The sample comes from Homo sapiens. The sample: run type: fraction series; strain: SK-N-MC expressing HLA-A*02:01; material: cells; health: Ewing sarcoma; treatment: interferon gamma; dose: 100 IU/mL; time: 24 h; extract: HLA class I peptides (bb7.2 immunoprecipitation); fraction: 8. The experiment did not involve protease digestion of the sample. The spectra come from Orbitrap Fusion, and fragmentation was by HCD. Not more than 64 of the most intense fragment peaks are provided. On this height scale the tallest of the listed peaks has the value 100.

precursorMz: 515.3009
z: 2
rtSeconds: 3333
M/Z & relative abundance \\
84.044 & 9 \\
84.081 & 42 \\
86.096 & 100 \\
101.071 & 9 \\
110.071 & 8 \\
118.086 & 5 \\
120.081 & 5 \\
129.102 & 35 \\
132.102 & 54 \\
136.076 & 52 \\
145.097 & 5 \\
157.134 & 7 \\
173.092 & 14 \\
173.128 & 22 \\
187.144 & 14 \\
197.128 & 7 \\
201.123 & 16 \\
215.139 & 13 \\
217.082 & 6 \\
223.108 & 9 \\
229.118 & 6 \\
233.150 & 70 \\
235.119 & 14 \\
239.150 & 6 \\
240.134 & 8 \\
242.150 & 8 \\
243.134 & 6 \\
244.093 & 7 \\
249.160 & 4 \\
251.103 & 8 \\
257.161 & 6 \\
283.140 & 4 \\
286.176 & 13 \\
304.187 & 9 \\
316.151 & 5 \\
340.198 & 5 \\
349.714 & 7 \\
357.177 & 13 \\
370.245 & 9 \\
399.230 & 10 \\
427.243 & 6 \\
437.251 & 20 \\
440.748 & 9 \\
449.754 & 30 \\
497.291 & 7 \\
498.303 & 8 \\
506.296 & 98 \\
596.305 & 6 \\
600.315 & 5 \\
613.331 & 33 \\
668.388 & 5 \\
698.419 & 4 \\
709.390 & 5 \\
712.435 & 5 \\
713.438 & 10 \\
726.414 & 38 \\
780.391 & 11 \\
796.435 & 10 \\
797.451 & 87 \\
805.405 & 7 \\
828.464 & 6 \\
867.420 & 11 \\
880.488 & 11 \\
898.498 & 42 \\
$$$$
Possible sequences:
* KQLQDIATL	0.99
Modified residues: none | Formula: C45H80N12O15 | Monoisotopic mass: 1028.5866 Da | Precursor error: +0.6 ppm | Matched intensity: 71% | Cleavages seen: 7 of 8 | Source protein: Importin-7 (IPO7, O95373) | Protein positions: 990-998 | Organism: Homo sapiens | Order not fixed by the main ion series: K1-Q2
Peak labels: y1 +L 132.102 | y2 +T 233.150 | y3 +A 304.187 | b2 +KQ 257.161 | b3 +L 370.245 | b4 +Q 498.303 | b5 +D 613.331 | b6 +I 726.414 | b7 +A 797.451 | b7(2+) 399.230 | b8 +T 898.498 | b8(2+) 449.754 | y2-H2O 215.139 | y3-H2O 286.176 | b2-H2O 239.150 | b2-NH3 240.134 | b5-NH3 596.305 | b6-NH3 709.390 | b8-H2O 880.488 | b8-H2O(2+) 440.748 | a6 698.419 | precursor-H2O(2+) 506.296 | int(AT-CO) 145.097 | int(AT) 173.092 | int(DI-CO) 201.123 | int(DI) 229.118 | int(QL) 242.150 | int(QD) 244.093 | int(LQD) 357.177 | Imm-Q-NH3 84.044 | Imm-K-NH3 84.081 | Imm-L/I 86.096 | Imm-Q 101.071
Probable co-eluting peptide: YSDDIPHAL [z=2] - b2 251.103 | y3 340.198 | y4 437.251 | y7 780.391 | y8 867.420